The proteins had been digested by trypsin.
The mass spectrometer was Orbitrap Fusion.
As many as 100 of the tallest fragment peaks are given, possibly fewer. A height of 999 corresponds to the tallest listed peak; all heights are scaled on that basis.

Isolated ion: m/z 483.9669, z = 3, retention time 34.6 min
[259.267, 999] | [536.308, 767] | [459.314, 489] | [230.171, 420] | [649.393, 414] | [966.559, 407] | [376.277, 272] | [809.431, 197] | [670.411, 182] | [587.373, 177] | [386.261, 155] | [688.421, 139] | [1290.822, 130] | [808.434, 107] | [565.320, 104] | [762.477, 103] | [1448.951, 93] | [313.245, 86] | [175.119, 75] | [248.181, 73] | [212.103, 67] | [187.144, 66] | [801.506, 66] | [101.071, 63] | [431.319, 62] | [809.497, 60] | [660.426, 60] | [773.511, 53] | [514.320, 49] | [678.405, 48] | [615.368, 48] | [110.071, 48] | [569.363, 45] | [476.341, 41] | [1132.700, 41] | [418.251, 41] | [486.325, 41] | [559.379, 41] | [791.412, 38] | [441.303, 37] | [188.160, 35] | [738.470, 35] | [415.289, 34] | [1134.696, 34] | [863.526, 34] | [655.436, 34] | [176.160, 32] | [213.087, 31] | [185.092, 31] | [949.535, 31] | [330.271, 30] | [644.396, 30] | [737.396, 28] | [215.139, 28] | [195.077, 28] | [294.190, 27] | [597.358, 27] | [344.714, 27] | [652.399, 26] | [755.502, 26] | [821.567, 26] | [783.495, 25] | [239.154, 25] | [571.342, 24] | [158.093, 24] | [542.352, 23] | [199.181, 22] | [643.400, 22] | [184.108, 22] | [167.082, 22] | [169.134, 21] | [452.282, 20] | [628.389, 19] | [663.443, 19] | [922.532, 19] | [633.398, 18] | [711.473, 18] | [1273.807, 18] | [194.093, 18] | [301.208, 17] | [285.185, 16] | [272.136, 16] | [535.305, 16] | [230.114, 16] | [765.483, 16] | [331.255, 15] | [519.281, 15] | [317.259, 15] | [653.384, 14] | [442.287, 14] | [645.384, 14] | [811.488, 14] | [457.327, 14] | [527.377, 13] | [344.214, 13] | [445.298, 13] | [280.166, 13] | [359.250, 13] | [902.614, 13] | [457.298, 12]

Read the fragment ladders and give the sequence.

Precursor neutral mass is 1448.879 Da (m/z 483.9669, charge state 3+).

y series, read from the C-terminus, starting from water plus a proton (19.018):
y1 376.277: +357.259 = K(+229.16)
y2 536.308: +160.031 = C(+57.02)
y3 649.393: +113.085 = L/I
y4 762.477: +113.084 = L/I
y5 863.526: +101.049 = T
Step from the last y ion to MH+: 586.36 = unidentified residues

Reading from the N-terminal end, the b series starts at a proton (1.007):
b2 459.314: +458.307 = maybe K(+229.16) + T; order not shown
b3 587.373: +128.059 = Q
b4 688.421: +101.048 = T
b5 801.506: +113.085 = L/I
Spacing between the final b ion and MH+ minus water: 630.37 = unidentified residues

Reading, N- to C-terminus: (458.307 Da)QTLLC(+57.02)K(+229.16) (unresolved stretches are given as masses). Leu and Ile weigh the same, so both are written L.

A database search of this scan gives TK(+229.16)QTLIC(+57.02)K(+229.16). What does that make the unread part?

458.307 = TK(+229.16) (calculated 458.306)
The whole peptide comes to 1448.879 Da, against 1448.879 measured.

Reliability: high
Peaks accounted for: 101.071 is immonium Q; 230.171 is whole tag; 285.185 is b3-H2O^2+; 294.190 is b3^2+; 344.714 is b4^2+; 359.250 is y1-NH3; 376.277 is y1; 431.319 is a2; 441.303 is b2-H2O; 442.287 is b2-NH3; 459.314 is b2; 519.281 is y2-NH3; 536.308 is y2; 559.379 is a3; 569.363 is b3-H2O; 587.373 is b3; 649.393 is y3; 660.426 is a4; 670.411 is b4-H2O; 688.421 is b4; 762.477 is y4; 773.511 is a5; 783.495 is b5-H2O; 801.506 is b5; 863.526 is y5